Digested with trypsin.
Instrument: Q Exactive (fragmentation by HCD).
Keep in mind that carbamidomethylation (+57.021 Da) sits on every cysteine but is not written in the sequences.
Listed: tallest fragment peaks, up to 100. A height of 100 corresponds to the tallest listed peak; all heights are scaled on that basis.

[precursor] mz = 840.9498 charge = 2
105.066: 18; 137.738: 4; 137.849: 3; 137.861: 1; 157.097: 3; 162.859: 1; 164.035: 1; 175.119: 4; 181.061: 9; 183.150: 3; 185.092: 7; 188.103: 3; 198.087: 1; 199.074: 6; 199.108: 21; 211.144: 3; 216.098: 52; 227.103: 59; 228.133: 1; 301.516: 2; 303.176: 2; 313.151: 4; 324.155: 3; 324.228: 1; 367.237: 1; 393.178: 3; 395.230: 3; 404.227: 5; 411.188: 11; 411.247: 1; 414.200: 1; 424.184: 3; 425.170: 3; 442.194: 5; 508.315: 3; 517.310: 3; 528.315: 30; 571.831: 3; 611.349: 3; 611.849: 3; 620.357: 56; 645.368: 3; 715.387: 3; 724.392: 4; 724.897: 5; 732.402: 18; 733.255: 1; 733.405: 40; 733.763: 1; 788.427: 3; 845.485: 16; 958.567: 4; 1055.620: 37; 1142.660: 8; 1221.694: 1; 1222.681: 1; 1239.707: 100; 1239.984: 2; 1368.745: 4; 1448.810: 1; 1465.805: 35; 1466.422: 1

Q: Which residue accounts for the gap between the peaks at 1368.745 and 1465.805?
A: The gap equals 97.060 and corresponds to proline (P), which has a residue mass of 97.053.

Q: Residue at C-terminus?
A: It is arginine (R).

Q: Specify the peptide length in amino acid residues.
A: 15 residues long.

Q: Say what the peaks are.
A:
175.119 y1 +R
303.176 y2 +Q
404.227 y3 +T
517.310 y4 +L
645.368 y5 +Q
732.402 y6 +S
845.485 y7 +L
958.567 y8 +I
1055.620 y9 +P
528.315 y9^2
1142.660 y10 +S
571.831 y10^2
1239.707 y11 +P
620.357 y11^2
1368.745 y12 +E
1465.805 y13 +P
733.405 y13^2
216.098 b2 +SQ
313.151 b3 +P
442.194 b4 +E
1221.694 y11-18
1222.681 y11-17
611.349 y11-18^2
611.849 y11-17^2
724.897 y13-17^2
788.427 y14-18^2
198.087 b2-18
199.074 b2-17
424.184 b4-18
425.170 b4-17
188.103 a2
414.200 a4
157.097 int(PS-28)
183.150 int(PI-28)
185.092 int(PS)
199.108 int(PE-28)
211.144 int(PI)
227.103 int(PE)
324.155 int(PEP)
324.228 int(PIL)
395.230 int(PSPI)
411.188 int(PEPS)
508.315 int(PSPIL)

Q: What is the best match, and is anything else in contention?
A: SQPEPSPILSQLTQR
Match probability: 99%

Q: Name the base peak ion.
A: You are looking at y11 at m/z 1239.707, which corresponds to the last 11 residues (PSPILSQLTQR), charge 1+.

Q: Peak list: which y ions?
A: y1, y2, y3, y4, y5, y6, y7, y8, y9, y10, y11, y12 and y13.

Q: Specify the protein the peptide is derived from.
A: Ubiquitin associated protein 2 (UBAP2, A0A8V0YHU8, Gallus gallus), residues 405 to 419.